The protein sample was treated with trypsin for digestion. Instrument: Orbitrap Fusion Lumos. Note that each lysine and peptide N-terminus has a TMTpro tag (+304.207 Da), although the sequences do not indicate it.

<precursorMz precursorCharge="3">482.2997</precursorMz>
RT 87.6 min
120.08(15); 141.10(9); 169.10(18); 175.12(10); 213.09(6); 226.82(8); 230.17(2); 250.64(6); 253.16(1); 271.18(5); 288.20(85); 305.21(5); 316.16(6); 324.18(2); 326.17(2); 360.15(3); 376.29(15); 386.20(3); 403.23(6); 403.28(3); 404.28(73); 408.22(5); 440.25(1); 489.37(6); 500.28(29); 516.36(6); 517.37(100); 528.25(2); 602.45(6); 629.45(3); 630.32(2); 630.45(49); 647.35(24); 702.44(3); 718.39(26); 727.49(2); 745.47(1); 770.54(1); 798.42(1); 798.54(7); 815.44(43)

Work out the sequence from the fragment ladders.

The precursor at m/z 482.2997 with charge 3+ has a neutral mass of 1443.877 Da.

y ions, from the C-terminus, starting at water plus a proton (19.018):
y1 175.12: +156.10 = R
y2 288.20: +113.08 = L/I
y3 403.23: +115.03 = D
y4 500.28: +97.05 = P
y5 647.35: +147.07 = F
y6 718.39: +71.04 = A
y7 815.44: +97.05 = P
End of the y ladder to MH+: 629.44 = a gap, not read here

b ladder, read from the N-terminal end, beginning with a proton (1.007):
b1 404.28: +403.27 = V with the terminal +304.21
b2 517.37: +113.09 = L/I
b3 630.45: +113.08 = L/I
b5 798.54: +168.09 = a gap that fits A + P (order open)

Answer: the peptide is VLLPAFPDIR, with calculated mass 1443.877 Da. These steps cannot tell L from I.

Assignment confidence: 99%
Assignments:
120.08,immonium F
141.10,internal PA-CO
169.10,internal PA
175.12,y(1)
213.09,internal PD
250.64,y(4)^2
271.18,y(2)-NH3
288.20,y(2)
305.21,cleaved tag
316.16,internal PAF
324.18,y(5)^2
326.17,internal PDI
360.15,internal FPD
376.29,a(1)
386.20,y(3)-NH3
403.23,y(3)
404.28,b(1)
408.22,y(7)^2
489.37,a(2)
500.28,y(4)
517.37,b(2)
528.25,internal PAFPD
602.45,a(3)
630.32,y(5)-NH3
630.45,b(3)
647.35,y(5)
718.39,y(6)
770.54,a(5)
798.42,y(7)-NH3
798.54,b(5)
815.44,y(7)